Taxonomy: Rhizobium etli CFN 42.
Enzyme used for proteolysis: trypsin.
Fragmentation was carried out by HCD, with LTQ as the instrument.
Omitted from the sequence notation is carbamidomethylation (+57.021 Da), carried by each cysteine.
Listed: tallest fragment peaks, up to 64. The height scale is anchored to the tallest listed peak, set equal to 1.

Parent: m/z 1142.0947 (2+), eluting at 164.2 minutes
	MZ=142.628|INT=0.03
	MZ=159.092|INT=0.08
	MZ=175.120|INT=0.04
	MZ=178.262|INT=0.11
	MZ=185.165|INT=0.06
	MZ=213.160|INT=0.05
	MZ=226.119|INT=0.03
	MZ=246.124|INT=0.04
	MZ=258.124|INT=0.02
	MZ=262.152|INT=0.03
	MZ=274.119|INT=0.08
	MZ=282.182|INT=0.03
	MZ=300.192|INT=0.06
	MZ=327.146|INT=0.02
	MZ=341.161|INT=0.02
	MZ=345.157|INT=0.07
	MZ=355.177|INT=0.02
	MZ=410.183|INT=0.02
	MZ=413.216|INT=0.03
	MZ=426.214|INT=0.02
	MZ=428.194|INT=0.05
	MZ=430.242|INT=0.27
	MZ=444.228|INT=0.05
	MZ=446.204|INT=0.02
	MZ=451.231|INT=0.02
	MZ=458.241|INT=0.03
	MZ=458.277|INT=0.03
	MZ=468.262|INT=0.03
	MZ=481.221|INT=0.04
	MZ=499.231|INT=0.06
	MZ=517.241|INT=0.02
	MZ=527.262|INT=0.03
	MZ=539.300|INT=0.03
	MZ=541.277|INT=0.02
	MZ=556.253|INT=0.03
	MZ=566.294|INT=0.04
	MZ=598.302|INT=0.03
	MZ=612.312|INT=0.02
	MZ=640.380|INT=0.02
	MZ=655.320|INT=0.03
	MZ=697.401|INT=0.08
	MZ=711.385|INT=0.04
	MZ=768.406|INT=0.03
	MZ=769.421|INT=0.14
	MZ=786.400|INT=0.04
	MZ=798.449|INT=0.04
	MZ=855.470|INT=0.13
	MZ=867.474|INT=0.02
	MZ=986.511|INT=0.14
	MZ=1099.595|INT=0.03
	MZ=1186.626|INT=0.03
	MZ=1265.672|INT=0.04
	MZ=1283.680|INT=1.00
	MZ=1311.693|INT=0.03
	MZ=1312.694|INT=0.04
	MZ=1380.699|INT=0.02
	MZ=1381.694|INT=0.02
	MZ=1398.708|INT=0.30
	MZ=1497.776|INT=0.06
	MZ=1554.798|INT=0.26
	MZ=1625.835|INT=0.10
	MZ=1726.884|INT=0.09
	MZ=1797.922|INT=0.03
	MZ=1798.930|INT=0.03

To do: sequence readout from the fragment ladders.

The neutral mass is 2282.175 Da for the 2+ precursor at m/z 1142.0947.

y ladder as read from the C-terminus, with water plus a proton (19.018) as the base:
y1 175.120: +156.102 = R
y2 262.152: +87.032 = S
y4 430.242: +168.090 = perhaps A + P (order unknown)
y6 640.380: +210.138 = perhaps L/I + P (order unknown)
y7 697.401: +57.021 = G
y8 798.449: +101.048 = T
y9 855.470: +57.021 = G
y10 986.511: +131.041 = M
y11 1099.595: +113.084 = L/I
y12 1186.626: +87.031 = S
y13 1283.680: +97.054 = P
y14 1398.708: +115.028 = D
y15 1497.776: +99.068 = V
y16 1554.798: +57.022 = G
y17 1625.835: +71.037 = A
y18 1726.884: +101.049 = T
y19 1797.922: +71.038 = A
From the last y ion to the whole peptide (MH+): 485.26 = a gap (residues unknown)

b ions: N-terminus first, starting mass one proton (1.007):
b2 213.160: +212.153 = perhaps L/I + V (order unknown)
b3 300.192: +87.032 = S

Joining the ladders at b 300.192 and y 1797.922: 186.08 = W

So far the sequence reads [212.153 Da]SWATAGVDPSLMGTG[210.138 Da][168.090 Da]SR, with masses in place of the unread parts. Leu and Ile weigh the same, so both are written L.

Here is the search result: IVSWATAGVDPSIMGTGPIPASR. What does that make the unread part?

- IV: calculated 212.152, observed 212.153
- PI: calculated 210.137, observed 210.138
- PA: calculated 168.090, observed 168.090
Its calculated mass is 2282.173 Da, and the precursor gives 2282.175.

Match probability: 99%
Peak annotations:
y1 +R: 175.120
y2 +S: 262.152
y4 +PA: 430.242
y6 +PI: 640.380
y7 +G: 697.401
y8 +T: 798.449
y9 +G: 855.470
y10 +M: 986.511
y11 +I: 1099.595
y12 +S: 1186.626
y13 +P: 1283.680
y14 +D: 1398.708
y15 +V: 1497.776
y16 +G: 1554.798
y17 +A: 1625.835
y18 +T: 1726.884
y19 +A: 1797.922
b2 +IV: 213.160
b3 +S: 300.192
y4-NH3: 413.216
y13-H2O: 1265.672
y14-H2O: 1380.699
y14-NH3: 1381.694
b3-H2O: 282.182
b4-H2O: 468.262
b5-H2O: 539.300
b7-H2O: 711.385
b8-H2O: 768.406
b9-H2O: 867.474
a2: 185.165
int(SW-CO): 246.124
int(WA): 258.124
int(SW): 274.119
int(SWA-H2O): 327.146
int(SWA): 345.157
int(VSWA): 444.228
int(SWAT): 446.204
imm(W): 159.092
y19 isotope: 1798.930